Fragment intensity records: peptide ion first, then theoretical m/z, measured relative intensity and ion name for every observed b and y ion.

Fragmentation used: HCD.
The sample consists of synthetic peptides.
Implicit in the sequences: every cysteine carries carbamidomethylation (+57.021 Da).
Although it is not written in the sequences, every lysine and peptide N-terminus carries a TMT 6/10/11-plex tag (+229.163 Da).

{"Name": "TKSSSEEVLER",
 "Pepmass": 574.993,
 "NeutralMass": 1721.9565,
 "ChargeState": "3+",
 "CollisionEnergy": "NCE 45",
 "peakList": [[175.1190, 97, "y_1"], [304.1616, 8, "y_2"], [331.2179, 10, "b_1"], [344.7415, 5, "b_2^2"], [388.2575, 6, "b_3^2"], [417.2456, 11, "y_3"], [431.7736, 8, "b_4^2"], [475.2896, 14, "b_5^2"], [516.3140, 22, "y_4"], [539.8109, 56, "b_6^2"], [604.3322, 100, "b_7^2"], [645.3566, 16, "y_5"], [653.8664, 17, "b_8^2"], [696.8802, 5, "y_10^2"], [710.4084, 2, "b_9^2"], [774.3992, 8, "y_6"], [774.9297, 4, "b_10^2"], [861.4312, 4, "y_7"], [948.4633, 4, "y_8"], [1035.4952, 7, "y_9"], [1078.6145, 2, "b_6"], [1207.6571, 3, "b_7"]]}

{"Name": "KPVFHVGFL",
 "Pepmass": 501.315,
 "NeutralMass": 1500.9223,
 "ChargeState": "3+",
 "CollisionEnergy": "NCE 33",
 "peakList": [[132.1019, 4, "y_1"], [279.1703, 13, "y_2"], [294.2177, 8, "b_1^2"], [336.1918, 2, "y_3"], [392.2783, 10, "b_3^2"], [435.2602, 2, "y_4"], [465.8125, 100, "b_4^2"], [534.3419, 100, "b_5^2"], [583.8762, 9, "b_6^2"], [587.4281, 2, "b_1"], [612.3869, 16, "b_7^2"], [685.9211, 2, "b_8^2"], [930.6177, 3, "b_4"]]}

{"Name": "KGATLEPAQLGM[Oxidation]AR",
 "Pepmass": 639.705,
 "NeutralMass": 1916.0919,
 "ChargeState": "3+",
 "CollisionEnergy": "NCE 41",
 "peakList": [[175.1190, 28, "y_1"], [246.1561, 18, "y_2"], [294.2177, 5, "b_1^2"], [322.7284, 9, "b_2^2"], [358.2470, 33, "b_3^2"], [408.7708, 81, "b_4^2"], [430.2263, 1, "y_8^2"], [450.2129, 6, "y_4"], [465.3128, 41, "b_5^2"], [529.8342, 100, "b_6^2"], [563.2970, 4, "y_5"], [578.3605, 28, "b_7^2"], [587.4281, 8, "b_1"], [613.8791, 33, "b_8^2"], [644.4496, 4, "b_2"], [677.9084, 25, "b_9^2"], [691.3556, 3, "y_6"], [715.4867, 10, "b_3"], [734.4504, 3, "b_10^2"], [762.3927, 5, "y_7"], [762.9611, 3, "b_11^2"], [816.5344, 16, "b_4"], [859.4454, 6, "y_8"], [929.6184, 10, "b_5"], [1058.6610, 22, "b_6"], [1226.7509, 4, "b_8"]]}

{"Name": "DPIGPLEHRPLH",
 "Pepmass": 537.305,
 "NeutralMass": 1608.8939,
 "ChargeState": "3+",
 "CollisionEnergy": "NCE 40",
 "peakList": [[156.0768, 67, "y_1"], [261.6610, 2, "y_4^2"], [269.1608, 7, "y_2"], [330.1904, 8, "y_5^2"], [345.1971, 87, "b_1"], [366.2136, 14, "y_3"], [394.7117, 2, "y_6^2"], [442.2499, 51, "b_2"], [451.2538, 2, "y_7^2"], [499.7802, 3, "y_8^2"], [522.3147, 26, "y_4"], [555.3340, 23, "b_3"], [612.3555, 100, "b_4"], [622.8511, 4, "b_9^2"], [659.3736, 35, "y_5"], [671.3774, 3, "b_10^2"], [709.4082, 3, "b_5"], [727.9195, 3, "b_11^2"], [788.4162, 22, "y_6"], [822.4922, 7, "b_6"], [901.5002, 18, "y_7"], [951.5349, 7, "b_7"], [998.5530, 6, "y_8"], [1055.5745, 12, "y_9"], [1088.5938, 1, "b_8"]]}

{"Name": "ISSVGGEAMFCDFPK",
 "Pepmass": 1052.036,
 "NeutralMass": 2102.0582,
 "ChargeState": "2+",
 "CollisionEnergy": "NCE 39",
 "peakList": [[343.2543, 31, "b_1"], [376.2757, 36, "y_1"], [430.2863, 21, "b_2"], [473.3285, 100, "y_2"], [517.3184, 29, "b_3"], [616.3867, 18, "b_4"], [620.3969, 50, "y_3"], [673.4082, 12, "b_5"], [730.4297, 10, "b_6"], [735.4238, 9, "y_4"], [859.4723, 27, "b_7"], [895.4545, 14, "y_5"], [930.5094, 21, "b_8"], [1042.5229, 7, "y_6"], [1061.5498, 17, "b_9"], [1173.5634, 5, "y_7"], [1208.6183, 9, "b_10"], [1483.6759, 19, "b_12"]]}